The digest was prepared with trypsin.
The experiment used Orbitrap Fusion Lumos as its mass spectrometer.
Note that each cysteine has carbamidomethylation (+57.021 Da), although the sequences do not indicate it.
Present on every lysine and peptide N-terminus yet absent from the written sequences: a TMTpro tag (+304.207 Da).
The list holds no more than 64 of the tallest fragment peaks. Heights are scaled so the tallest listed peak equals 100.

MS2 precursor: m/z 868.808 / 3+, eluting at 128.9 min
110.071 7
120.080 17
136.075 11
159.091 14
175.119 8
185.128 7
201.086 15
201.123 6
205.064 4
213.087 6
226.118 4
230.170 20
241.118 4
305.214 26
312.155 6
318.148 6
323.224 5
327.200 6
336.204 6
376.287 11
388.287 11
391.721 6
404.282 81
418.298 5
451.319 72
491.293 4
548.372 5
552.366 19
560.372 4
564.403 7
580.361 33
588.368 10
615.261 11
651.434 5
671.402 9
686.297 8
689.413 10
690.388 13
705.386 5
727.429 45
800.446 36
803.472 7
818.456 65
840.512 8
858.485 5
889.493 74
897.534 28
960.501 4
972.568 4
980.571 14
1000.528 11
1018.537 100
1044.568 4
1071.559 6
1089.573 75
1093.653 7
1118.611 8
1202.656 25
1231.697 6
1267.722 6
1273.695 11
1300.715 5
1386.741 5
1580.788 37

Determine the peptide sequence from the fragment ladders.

The neutral mass calculated from the precursor m/z 868.808 and charge 3+ is 2603.402 Da.

The y ions, taken from the C-terminus, build up from water plus a proton (19.018):
y1 451.319: +432.301 = K(+304.21)
y2 580.361: +129.042 = E
y3 727.429: +147.068 = F
y4 840.512: +113.083 = L/I
y5 897.534: +57.022 = G
y6 1044.568: +147.034 = M(+15.99)
Difference between MH+ and the last y ion: 1559.84 = residues not identified by this step

b ions in order from the N-terminus, measured from a proton (1.007):
b1 404.282: +403.275 = V with the terminal +304.21
b3 588.368: +184.086 = maybe P + S; order not shown
b4 689.413: +101.045 = T
b5 818.456: +129.043 = E
b6 889.493: +71.037 = A
b7 1018.537: +129.044 = E
b8 1089.573: +71.036 = A
b9 1202.656: +113.083 = L/I
b10 1273.695: +71.039 = A

Across the two ladders, b 1273.695 to the complement of y 1044.568: 287.15 = maybe M + R; order not shown

Together the steps give V<gap 184.086>TEAEALA<gap 287.15>M[Oxidation]GLFEK, with each open stretch written as its mass. Mass does not tell L from I, so L stands for either.

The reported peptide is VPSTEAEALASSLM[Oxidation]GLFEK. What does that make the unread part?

184.086: PS, 184.085 by calculation
287.15: SSL, 287.148 by calculation
Peptide mass: 2603.401 Da (calculated).

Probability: 99%
Explained peaks: y1 = 451.32, y2 = 580.36, y3 = 727.43, y4 = 840.51, y5 = 897.53, y6 = 1044.57, b1 = 404.28, b3 = 588.37, b4 = 689.41, b5 = 818.46, b6 = 889.49, b7 = 1018.54, b8 = 1089.57, b9 = 1202.66, b10 = 1273.70, y6-CH4SO = 980.57, y7-CH4SO = 1093.65, y9-CH4SO = 1267.72, b4-H2O = 671.40, b5-H2O = 800.45, b7-H2O = 1000.53, b8-H2O = 1071.56, a1 = 376.29, a3 = 560.37, int AL = 185.13, int EA = 201.09, int SL = 201.12, int M[Oxidation]G = 205.06, int LM[Oxidation]G = 318.15, int PSTEAE = 615.26, Imm-F = 120.08, intact tag = 305.21